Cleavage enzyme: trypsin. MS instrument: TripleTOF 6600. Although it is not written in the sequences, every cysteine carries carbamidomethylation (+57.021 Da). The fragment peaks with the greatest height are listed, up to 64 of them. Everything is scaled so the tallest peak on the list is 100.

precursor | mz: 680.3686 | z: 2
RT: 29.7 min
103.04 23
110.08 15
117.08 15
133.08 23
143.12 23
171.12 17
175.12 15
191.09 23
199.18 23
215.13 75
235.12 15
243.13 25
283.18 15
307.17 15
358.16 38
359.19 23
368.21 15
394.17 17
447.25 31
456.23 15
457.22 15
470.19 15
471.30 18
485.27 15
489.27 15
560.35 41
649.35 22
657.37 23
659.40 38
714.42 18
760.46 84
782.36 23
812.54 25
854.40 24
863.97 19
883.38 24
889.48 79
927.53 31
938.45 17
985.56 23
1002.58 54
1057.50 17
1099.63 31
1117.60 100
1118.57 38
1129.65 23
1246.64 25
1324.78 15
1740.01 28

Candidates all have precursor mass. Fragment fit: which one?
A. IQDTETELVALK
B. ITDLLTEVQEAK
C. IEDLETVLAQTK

Final answer: C, IEDLETVLAQTK.

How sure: 0.99
Annotation:
y4	447.25
y5	560.35
y6	659.40
y7	760.46
y8	889.48
y9	1002.58
y10	1117.60
y11	1246.64
b2	243.13
b3	358.16
y3-NH3	359.19
y9-NH3	985.56
a2	215.13